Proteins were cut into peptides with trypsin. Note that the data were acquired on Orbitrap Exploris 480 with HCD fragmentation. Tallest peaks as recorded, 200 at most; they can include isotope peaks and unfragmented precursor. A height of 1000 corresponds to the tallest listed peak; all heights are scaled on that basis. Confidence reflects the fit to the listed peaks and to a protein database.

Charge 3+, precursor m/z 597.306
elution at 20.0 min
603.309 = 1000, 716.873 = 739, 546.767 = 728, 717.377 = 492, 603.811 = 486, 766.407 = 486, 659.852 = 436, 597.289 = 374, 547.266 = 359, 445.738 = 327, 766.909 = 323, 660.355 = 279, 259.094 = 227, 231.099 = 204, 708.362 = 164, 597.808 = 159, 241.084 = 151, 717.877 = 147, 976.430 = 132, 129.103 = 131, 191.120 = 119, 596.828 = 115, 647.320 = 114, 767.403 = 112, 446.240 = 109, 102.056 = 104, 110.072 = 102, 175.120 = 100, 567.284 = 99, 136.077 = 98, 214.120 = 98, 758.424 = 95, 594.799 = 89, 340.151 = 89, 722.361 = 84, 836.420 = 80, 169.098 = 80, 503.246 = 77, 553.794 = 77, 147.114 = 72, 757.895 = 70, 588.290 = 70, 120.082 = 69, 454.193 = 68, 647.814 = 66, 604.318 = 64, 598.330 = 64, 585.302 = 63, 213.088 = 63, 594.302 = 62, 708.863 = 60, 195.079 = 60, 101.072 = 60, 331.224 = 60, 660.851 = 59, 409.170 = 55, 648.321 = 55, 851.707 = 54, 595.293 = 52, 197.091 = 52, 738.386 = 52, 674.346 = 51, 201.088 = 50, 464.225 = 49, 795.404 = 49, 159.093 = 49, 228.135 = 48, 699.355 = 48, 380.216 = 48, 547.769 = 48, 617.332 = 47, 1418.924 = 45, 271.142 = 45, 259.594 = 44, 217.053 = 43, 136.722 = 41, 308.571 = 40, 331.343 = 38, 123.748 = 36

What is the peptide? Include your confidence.
EEVNLLSDMGGKGERR
Certainty: 0.99

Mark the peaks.
102.056 [a1] | 175.120 [y1] | 214.120 [internal-VN] | 228.135 [internal-NL] | 231.099 [a2] | 241.084 [b2-H2O] | 259.094 [b2] | 331.224 [y2] | 340.151 [b3-H2O] | 380.216 [y7^2] | 445.738 [y8^2] | 446.240 [y8^2 13C] | 454.193 [b4-H2O] | 503.246 [y9^2] | 546.767 [y10^2] | 547.266 [y10^2 13C] | 547.769 [y10^2 13C2] | 567.284 [b5-H2O] | 594.302 [y11-H2O^2] | 594.799 [y11-NH3^2] | 603.309 [y11^2] | 603.811 [y11^2 13C] | 604.318 [y11^2 13C2] | 659.852 [y12^2] | 660.355 [y12^2 13C] | 660.851 [y12^2 13C2] | 708.362 [y13-NH3^2] | 708.863 [y13-NH3^2 13C] | 716.873 [y13^2] | 717.377 [y13^2 13C] | 717.877 [y13^2 13C2] | 757.895 [y14-NH3^2] | 766.407 [y14^2] | 766.909 [y14^2 13C]

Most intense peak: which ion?
The ion y11^2 accounts for m/z 603.309: the last 11 residues (LSDMGGKGERR), charge 2+.

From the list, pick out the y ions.
y1, y2, y7, y8, y9, y10, y11, y12, y13 and y14.

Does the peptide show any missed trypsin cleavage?
2 skipped, after K12 and R15.